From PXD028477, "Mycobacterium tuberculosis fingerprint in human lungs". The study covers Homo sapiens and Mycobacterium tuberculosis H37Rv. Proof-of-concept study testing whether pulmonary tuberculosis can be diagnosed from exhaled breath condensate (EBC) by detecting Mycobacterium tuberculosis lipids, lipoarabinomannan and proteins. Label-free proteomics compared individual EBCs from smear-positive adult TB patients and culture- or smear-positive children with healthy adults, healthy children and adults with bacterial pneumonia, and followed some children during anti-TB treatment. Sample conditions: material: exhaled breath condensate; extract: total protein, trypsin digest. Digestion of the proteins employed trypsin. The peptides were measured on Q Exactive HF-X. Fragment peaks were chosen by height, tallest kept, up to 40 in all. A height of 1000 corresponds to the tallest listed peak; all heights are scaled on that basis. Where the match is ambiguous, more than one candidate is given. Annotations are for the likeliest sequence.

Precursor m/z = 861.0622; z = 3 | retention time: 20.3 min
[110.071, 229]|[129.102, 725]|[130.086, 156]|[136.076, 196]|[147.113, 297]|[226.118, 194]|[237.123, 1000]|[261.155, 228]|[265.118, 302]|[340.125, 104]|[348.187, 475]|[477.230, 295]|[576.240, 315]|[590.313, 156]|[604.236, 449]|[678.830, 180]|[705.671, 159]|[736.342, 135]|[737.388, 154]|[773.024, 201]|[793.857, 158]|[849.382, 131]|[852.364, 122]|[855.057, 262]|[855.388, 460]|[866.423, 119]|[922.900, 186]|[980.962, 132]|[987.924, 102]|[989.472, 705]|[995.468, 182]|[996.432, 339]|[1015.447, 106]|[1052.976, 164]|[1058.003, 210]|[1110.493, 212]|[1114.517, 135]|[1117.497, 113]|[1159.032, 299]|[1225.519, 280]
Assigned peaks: 147.113 y1 +K, 261.155 y2 +N, 348.187 y3 +S, 477.230 y4 +E, 590.313 y5 +I, 737.388 y6 +F, 866.423 y7 +E, 995.468 y8 +E, 1110.493 y9 +D, 1225.519 y10 +D, 989.472 y16^2, 1058.003 y17^2 +H, 1159.032 y19^2 +SD, 773.024 y19^3, 265.118 b2 +TY, 604.236 b5 +SDH, 1015.447 b8 +PEK[+57.0215], 1114.517 b9 +V, 678.830 b11^2 +NK, 736.342 b12^2 +D, 793.857 b13^2 +D, 922.900 b15^2 +EE, 996.432 b16^2 +F, 1052.976 b17^2 +I, 1117.497 b18^2 +E, 129.102 y1-H2O, 130.086 y1-NH3, 980.962 y16-NH3^2, 987.924 b16-NH3^2, 237.123 a2, 576.240 a5, 855.057 precursor-H2O^3, 855.388 precursor-NH3^3, 340.125 int. SDH, 110.071 H immonium, 136.076 Y immonium
Interpretation: TYSDHPEK[+57.0215]VNKDDEEFIESNK [65%]; else TYSDHPE[+57.0215]KVNKDDEEFIESNK [5%]; else something else [30%]
These differ only in where the modification sits.
Observed mass: 2580.165 Da